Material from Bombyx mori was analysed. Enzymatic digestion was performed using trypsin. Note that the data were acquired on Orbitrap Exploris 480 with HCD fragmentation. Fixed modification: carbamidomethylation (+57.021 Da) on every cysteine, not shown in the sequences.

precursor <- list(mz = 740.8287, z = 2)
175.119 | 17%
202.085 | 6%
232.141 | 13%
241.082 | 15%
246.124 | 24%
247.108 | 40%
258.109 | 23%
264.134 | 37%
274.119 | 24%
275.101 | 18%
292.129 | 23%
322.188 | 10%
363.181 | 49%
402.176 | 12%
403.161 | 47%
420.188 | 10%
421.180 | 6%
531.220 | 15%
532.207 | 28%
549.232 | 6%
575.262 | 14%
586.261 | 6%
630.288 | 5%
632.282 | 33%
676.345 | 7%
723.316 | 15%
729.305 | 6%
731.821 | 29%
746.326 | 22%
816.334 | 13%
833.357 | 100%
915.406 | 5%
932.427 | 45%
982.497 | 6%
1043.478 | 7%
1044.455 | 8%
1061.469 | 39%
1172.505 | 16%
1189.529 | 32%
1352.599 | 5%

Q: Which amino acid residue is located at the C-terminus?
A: R, arginine.

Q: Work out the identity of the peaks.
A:
y1 +R 175.119
y2 +G 232.141
y3 +M 363.181
y5 +PD 575.262
y6 +G 632.282
y7 +N 746.326
y8 +S 833.357
y9 +V 932.427
y10 +E 1061.469
y11 +Q 1189.529
y12 +Y 1352.599
b2 +QY 292.129
b3 +Q 420.188
b4 +E 549.232
y7-NH3 729.305
y8-NH3 816.334
y9-NH3 915.406
y11-NH3 1172.505
y11-H2O++ 586.261
b2-H2O 274.119
b2-NH3 275.101
b3-H2O 402.176
b3-NH3 403.161
b4-H2O 531.220
b4-NH3 532.207
b5-H2O 630.288
a2 264.134
parent-H2O++ 731.821
internal QE 258.109

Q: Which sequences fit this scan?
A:
* QYQEVSNGPDMGR [0.99]

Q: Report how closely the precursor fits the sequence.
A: That is an error of +1.1 ppm, since the calculated m/z is 740.8279.

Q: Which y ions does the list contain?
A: y1, y2, y3, y5, y6, y7, y8, y9, y10, y11 and y12.

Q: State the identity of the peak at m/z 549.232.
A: mz=549.232; ion=b4; description=the first 4 residues (QYQE), charge 1+

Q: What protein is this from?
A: Paralytic peptide binding protein 2 (PPBP2, B5BSX5), residues 71 to 83; it is shared, with other genes numbering 1.